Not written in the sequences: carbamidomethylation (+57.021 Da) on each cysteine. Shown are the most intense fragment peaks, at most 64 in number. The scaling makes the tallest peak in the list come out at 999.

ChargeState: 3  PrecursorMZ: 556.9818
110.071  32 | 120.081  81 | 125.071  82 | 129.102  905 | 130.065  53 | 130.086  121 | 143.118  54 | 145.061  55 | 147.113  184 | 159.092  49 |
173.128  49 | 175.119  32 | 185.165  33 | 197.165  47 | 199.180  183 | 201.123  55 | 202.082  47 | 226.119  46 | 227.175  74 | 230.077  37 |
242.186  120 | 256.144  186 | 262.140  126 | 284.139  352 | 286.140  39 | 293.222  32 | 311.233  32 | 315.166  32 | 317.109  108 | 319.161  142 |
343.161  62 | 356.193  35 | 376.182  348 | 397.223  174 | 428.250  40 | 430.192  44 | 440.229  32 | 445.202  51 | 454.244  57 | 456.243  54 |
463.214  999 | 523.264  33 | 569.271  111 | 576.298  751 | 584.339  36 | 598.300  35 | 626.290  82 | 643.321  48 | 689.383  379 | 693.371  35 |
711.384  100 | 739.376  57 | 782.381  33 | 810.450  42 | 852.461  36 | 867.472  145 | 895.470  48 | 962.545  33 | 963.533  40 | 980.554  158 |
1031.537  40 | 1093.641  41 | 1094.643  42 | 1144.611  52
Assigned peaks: y1 +K 147.11; y2 +D 262.14; y3 +G 319.16; y4 +G 376.18; y5 +S 463.21; y6 +L 576.30; y7 +L 689.38; y11 1031.54; y12 +L 1144.61; b2 +LK 242.19; b7 810.45; b8 +G 867.47; b9 +L 980.55; b10 +L 1093.64; y1-H2O 129.10; y1-NH3 130.09; y5-H2O 445.20; b9-H2O 962.55; b9-NH3 963.53; internal SG 145.06; internal LS-CO 173.13; internal LL-CO 199.18; internal LS 201.12; internal SGG 202.08; internal LL 227.18; internal GDG 230.08; internal PW-CO 256.14; internal PW 284.14; internal LGD 286.14; internal LSGG 315.17; internal SGGD 317.11; internal LGDG 343.16; internal PWL 397.22; internal PWLG 454.24; internal PWLGD 569.27; internal PWLGDG 626.29; imm(W) 159.09; b10 isotope 1094.64
Hits:
  LKPWLGDGLLLSGGDK (0.99)
PTMs: none
Elemental formula: C77H125N19O22
Explained intensity: 84%
Bond coverage: 12 of 15
Organism: Homo sapiens

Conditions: The sample material stems from Homo sapiens. The sample: clinical group: histologically normal; time: adult; material: liver; extract: basic reversed-phase peptide fractionation; method: basic reversed-phase fractionation, LTQ Orbitrap Elite; fraction: 05. The peptide ions were fragmented by HCD.